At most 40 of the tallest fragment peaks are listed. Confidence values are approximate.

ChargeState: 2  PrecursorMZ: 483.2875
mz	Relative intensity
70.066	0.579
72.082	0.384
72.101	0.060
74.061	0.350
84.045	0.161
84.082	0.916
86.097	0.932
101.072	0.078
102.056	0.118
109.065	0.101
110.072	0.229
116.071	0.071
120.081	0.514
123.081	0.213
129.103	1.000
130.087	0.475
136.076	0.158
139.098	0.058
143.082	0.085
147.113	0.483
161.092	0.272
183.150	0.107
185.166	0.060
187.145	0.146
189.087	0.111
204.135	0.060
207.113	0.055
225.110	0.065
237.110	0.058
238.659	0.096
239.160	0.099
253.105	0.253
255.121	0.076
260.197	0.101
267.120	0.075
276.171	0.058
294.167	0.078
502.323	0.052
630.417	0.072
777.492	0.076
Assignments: y1-H2O = 129.103, L/I immonium = 86.097, K-NH3 immonium = 84.082, F immonium = 120.081, y1 = 147.113, y1-NH3 = 130.087, a1 = 74.061, a2 = 161.092, E-H2O immonium = 84.045, E immonium = 102.056, b2 = 189.087, y2 = 260.197, y6 = 777.492, y5 = 630.417, y4 = 502.323
Peptide call: TSFKELIK
Reliability: secure, 99%
Modifications: none
Share of listed intensity explained: 63%
Bonds covered: 5 of 7
From protein: GDP-mannose 4,6-dehydratase (MUR, A0A0K2GG12)
Position in protein: 311-318
Species: Nitrospira moscoviensis
Residues the ladder does not order: T1-S2, E5-L6

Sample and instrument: The specimen is from Nitrospira moscoviensis. Sample conditions: strain: M-1; genome: NZ_CP011801.1; material: cells; medium: NOB mineral salts medium with nitrite; setting: membrane bioreactor, steady state; extract: membrane protein fraction (DDM solubilised). Enzyme: trypsin. Spectra were acquired on Q Exactive.